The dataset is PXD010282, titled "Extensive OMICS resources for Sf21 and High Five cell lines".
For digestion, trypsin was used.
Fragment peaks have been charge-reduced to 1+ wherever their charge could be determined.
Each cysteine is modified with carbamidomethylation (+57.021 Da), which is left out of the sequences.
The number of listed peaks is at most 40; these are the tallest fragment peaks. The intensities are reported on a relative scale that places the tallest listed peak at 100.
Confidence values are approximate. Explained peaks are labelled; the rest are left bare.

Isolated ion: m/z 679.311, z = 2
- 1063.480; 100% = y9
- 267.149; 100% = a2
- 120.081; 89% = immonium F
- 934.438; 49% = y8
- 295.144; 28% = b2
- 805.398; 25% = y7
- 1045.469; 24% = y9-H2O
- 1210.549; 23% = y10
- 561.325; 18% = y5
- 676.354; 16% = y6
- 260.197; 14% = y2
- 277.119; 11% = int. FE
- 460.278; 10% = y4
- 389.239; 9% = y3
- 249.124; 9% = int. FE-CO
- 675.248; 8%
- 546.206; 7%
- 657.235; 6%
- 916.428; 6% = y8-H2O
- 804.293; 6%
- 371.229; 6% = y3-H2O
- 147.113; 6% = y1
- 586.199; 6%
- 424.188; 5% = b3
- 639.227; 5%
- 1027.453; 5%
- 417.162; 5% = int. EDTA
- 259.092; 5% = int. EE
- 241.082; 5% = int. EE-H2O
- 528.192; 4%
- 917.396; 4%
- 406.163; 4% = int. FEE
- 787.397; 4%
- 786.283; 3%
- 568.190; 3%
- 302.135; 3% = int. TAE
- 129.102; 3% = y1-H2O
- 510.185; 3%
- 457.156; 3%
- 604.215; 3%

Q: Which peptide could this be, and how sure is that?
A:
1. FFEEEDTAELK	very high

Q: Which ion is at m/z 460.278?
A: Peak at m/z 460.278, assigned y4: the last 4 residues (AELK), charge 1+.

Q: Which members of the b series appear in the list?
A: b2 and b3.

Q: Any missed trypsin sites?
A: None were missed.